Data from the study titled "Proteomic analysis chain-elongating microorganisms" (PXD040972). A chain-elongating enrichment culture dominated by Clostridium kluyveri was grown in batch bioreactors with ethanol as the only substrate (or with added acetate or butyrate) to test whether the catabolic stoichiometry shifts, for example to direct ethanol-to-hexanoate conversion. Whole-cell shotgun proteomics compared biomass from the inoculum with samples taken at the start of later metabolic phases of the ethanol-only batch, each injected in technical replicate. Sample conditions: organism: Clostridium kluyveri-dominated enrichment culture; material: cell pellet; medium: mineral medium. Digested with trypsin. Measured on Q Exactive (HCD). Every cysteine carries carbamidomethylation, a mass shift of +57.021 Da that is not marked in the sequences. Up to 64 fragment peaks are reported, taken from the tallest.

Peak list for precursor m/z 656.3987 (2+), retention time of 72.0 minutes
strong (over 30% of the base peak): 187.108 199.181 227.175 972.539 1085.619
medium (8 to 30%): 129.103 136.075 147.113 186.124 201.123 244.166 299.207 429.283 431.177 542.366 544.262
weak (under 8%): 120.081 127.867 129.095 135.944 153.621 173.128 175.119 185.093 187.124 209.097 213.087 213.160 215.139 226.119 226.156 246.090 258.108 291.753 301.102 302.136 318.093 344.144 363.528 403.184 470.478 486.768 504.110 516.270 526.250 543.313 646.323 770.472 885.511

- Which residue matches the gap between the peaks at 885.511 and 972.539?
  The difference is 87.028, which corresponds to serine (S), residue mass 87.032.

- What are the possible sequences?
  LIISN[Deamidated]DILGKPK (near certain)

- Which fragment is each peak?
  y(1)-H2O (129.103) | y(1) (147.113) | IS-CO internal (173.128) | GK internal (186.124) | a(2) (199.181) | IS internal (201.123) | y(2)-H2O (226.156) | b(2) (227.175) | y(2) (244.166) | LGK internal (299.207) | SN[Deamidated]D internal (318.093) | N[Deamidated]DI internal (344.144) | y(4) (429.283) | ISN[Deamidated]D internal (431.177) | y(9)²⁺ (486.768) | y(5) (542.366) | y(10)²⁺ (543.313) | y(7) (770.472) | y(8) (885.511) | y(9) (972.539) | y(10) (1085.619)

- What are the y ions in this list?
  y1, y2, y4, y5, y7, y8, y9 and y10.

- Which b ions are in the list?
  b2.

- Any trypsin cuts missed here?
  No site was missed.

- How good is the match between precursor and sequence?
  The expected m/z is 656.3978, making the error +1.4 ppm.